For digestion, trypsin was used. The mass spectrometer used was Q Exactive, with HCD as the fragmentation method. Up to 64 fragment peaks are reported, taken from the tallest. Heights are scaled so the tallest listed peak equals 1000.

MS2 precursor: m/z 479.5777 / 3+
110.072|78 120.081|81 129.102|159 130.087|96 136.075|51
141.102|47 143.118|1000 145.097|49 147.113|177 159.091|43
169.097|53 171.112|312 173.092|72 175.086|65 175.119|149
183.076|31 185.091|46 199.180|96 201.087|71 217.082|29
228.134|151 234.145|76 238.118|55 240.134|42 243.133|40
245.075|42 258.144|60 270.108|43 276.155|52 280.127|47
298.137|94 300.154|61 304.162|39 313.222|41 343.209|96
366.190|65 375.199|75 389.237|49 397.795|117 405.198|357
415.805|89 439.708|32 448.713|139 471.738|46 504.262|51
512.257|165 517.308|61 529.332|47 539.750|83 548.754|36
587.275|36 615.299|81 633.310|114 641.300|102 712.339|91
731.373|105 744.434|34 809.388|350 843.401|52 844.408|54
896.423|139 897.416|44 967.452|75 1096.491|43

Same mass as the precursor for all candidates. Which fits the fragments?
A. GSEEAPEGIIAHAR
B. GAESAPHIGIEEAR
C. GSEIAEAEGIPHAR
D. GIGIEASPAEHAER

D, namely GIGIEASPAEHAER.

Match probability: 99%
Fragment ions: 110.072 (imm(H)); 141.102 (internal-PA-CO); 143.118 (a_2); 169.097 (internal-PA); 171.112 (b_2); 173.092 (internal-EA-CO); 175.119 (y_1); 183.076 (internal-EA-H2O); 185.091 (internal-SP); 201.087 (internal-EA); 228.134 (b_3); 243.133 (internal-IE); 280.127 (internal-PAE-H2O); 298.137 (internal-PAE); 300.154 (internal-GIE); 304.162 (y_2); 375.199 (y_3); 405.198 (y_7^2); 439.708 (y_8-H2O^2); 448.713 (y_8^2); 512.257 (y_4); 539.750 (y_10-H2O^2); 548.754 (y_10^2); 641.300 (y_5); 712.339 (y_6); 809.388 (y_7); 896.423 (y_8); 967.452 (y_9); 1096.491 (y_10)